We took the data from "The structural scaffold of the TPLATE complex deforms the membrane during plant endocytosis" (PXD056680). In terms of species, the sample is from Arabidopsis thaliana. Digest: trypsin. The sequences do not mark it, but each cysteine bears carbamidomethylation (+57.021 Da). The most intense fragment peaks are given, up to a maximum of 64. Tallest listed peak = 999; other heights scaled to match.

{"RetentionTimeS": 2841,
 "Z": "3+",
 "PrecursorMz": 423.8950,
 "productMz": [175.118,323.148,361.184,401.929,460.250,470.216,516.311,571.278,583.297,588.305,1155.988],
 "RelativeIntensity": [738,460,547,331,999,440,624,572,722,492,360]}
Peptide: ANHFLVQVADR (confident, 99%)
PTMs: none
Chemical formula: C56H88N18O16
Mass error: +0.5 ppm
Bonds covered: 7 of 10
Precursor neutral mass: 1268.663 Da
Residues whose order the peaks leave open: A1-H3, A9-D10
Fragment matches: 175.118 y1 +R, 361.184 y3 +AD, 460.250 y4 +V, 588.305 y5 +Q, 323.148 b3 +ANH, 470.216 b4 +F, 583.297 b5 +L, 571.278 y5-NH3